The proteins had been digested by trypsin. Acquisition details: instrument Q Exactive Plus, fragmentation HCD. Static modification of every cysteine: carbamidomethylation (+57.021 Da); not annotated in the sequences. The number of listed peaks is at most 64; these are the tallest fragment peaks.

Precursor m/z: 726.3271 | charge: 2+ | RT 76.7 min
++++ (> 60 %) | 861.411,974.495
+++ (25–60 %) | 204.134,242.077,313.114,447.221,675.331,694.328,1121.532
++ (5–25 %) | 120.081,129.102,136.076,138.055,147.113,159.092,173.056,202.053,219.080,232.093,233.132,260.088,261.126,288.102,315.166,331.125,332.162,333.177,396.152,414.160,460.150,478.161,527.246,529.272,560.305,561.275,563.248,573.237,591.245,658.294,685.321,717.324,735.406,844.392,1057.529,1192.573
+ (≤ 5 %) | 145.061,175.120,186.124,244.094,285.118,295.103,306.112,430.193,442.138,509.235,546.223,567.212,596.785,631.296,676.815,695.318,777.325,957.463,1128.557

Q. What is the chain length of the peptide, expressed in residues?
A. Its length is 13 residues.

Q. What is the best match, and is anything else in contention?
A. {"DGSAM[Oxidation]LWDLNEGK": "secure"}

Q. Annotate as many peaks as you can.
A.
147.113 → y1
204.134 → y2
333.177 → y3
447.221 → y4
560.305 → y5
675.331 → y6
861.411 → y7
974.495 → y8
1121.532 → y9
561.275 → y9^2
1192.573 → y10
596.785 → y10^2
173.056 → b2
260.088 → b3
331.125 → b4
478.161 → b5
591.245 → b6
777.325 → b7
129.102 → y1-18
186.124 → y2-18
315.166 → y3-18
430.193 → y4-17
844.392 → y7-17
957.463 → y8-17
1057.529 → y9-64
529.272 → y9-64^2
631.296 → y11-18^2
242.077 → b3-18
313.114 → b4-18
414.160 → b5-64
460.150 → b5-18
527.246 → b6-64
573.237 → b6-18
145.061 → a2
232.093 → a3
563.248 → a6
694.328 → prec-64^2
717.324 → prec-18^2
219.080 → AM[Oxidation] internal
233.132 → M[Oxidation]L-28 internal
244.094 → NE internal
261.126 → M[Oxidation]L internal
288.102 → SAM[Oxidation]-18 internal
306.112 → SAM[Oxidation] internal
332.162 → AM[Oxidation]L internal
159.092 → imm(W)

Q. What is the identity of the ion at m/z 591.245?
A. That peak, m/z 591.245, is b6: the first 6 residues (DGSAML), charge 1+.

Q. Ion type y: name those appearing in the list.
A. y1, y2, y3, y4, y5, y6, y7, y8, y9 and y10.

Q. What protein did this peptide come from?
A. Small ribosomal subunit protein RACK1 (WBGene00096829, A0A8R1Y7N3, Pristionchus pacificus), residues 219 to 231.

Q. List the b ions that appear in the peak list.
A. b2, b3, b4, b5, b6 and b7.